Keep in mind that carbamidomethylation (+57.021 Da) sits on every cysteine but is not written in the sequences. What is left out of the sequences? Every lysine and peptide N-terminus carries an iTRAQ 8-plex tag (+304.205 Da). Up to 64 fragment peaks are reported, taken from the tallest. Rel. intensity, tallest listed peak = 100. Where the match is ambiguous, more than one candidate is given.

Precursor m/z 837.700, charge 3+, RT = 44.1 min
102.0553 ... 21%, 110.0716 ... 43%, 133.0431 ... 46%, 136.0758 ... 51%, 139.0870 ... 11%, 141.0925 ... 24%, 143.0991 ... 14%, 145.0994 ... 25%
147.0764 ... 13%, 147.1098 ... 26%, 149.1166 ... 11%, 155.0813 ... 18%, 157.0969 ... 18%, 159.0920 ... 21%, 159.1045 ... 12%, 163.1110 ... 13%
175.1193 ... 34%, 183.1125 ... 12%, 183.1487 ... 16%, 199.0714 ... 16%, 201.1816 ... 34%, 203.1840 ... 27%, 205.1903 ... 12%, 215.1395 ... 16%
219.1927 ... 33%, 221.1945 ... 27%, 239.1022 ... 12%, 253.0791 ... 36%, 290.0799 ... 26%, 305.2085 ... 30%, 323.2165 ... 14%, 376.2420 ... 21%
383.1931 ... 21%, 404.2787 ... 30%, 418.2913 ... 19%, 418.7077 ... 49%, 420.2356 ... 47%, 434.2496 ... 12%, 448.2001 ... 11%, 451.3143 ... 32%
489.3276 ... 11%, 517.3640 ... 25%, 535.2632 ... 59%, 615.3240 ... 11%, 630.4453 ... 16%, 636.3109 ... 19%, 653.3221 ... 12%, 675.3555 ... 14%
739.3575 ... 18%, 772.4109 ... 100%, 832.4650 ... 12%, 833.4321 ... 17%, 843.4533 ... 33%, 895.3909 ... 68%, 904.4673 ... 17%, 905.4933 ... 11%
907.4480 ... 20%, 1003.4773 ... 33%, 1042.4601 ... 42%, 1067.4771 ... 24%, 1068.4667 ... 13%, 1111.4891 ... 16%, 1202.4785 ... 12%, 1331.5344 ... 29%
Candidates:
- DN[Deamidated]TSGDFCELCAPGFVM[Oxidation]NR (confidence 0.50)
- DN[Deamidated]TSGDFCELCAP[Oxidation]GFVMNR (confidence 0.45)
Positional isomers that this scan does not fully resolve.
Protein match: Putative basement membrane-specific heparan sulfate proteoglycan core protein isoform X11 (C7M84_005268, A0A3R7SUV3); Location: 257-275; Protein's organism: Penaeus vannamei
Fragment assignments for the leading candidate: 102.0553 [Imm-E] | 133.0431 [Imm-C(cam)] | 175.1193 [y1] | 418.7077 [y7 2+] | 420.2356 [b1] | 535.2632 [b2] | 636.3109 [b3] | 675.3555 [y6-CH4SO] | 739.3575 [y6] | 772.4109 [y7-CH4SO] | 895.3909 [b6] | 907.4480 [y8] | 1003.4773 [y9-CH4SO] | 1042.4601 [b7] | 1067.4771 [y9] | 1202.4785 [b8] | 1331.5344 [b9]

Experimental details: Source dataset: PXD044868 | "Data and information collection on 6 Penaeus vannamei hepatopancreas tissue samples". Sample species: Penaeus vannamei. Sample details: material: hepatopancreas; treatment: white spot syndrome virus infection; time: 12 h post infection. The peptides result from digestion with trypsin. These spectra were measured on Q Exactive HF.